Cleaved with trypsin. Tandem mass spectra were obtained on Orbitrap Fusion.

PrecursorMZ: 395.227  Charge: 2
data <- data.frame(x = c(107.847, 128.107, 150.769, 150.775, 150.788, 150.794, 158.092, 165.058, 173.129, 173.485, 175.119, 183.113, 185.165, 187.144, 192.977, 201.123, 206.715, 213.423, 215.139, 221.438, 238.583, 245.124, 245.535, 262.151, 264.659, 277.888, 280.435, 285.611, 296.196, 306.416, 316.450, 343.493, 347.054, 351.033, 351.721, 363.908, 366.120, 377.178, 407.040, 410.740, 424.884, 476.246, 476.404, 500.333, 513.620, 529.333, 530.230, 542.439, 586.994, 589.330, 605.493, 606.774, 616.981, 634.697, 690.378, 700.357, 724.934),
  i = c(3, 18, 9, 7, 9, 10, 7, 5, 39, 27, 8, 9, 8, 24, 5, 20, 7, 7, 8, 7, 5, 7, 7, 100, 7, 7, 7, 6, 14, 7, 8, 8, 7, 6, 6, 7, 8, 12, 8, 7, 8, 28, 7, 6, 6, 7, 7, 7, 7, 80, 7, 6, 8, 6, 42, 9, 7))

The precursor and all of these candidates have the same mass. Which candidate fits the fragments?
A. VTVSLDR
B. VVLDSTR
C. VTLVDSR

Final answer: C, VTLVDSR. Per candidate, the matched b and y ions number 4 for A, 2 for B and 7 for C.

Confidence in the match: 0.99
Matched peaks:
158.09: y1-NH3
173.13: a2
175.12: y1
183.11: b2-H2O
187.14: int(TL-CO)
201.12: b2
215.14: int(TL)
245.12: y2-NH3
262.15: y2
296.20: b3-H2O
377.18: y3
476.25: y4
589.33: y5
690.38: y6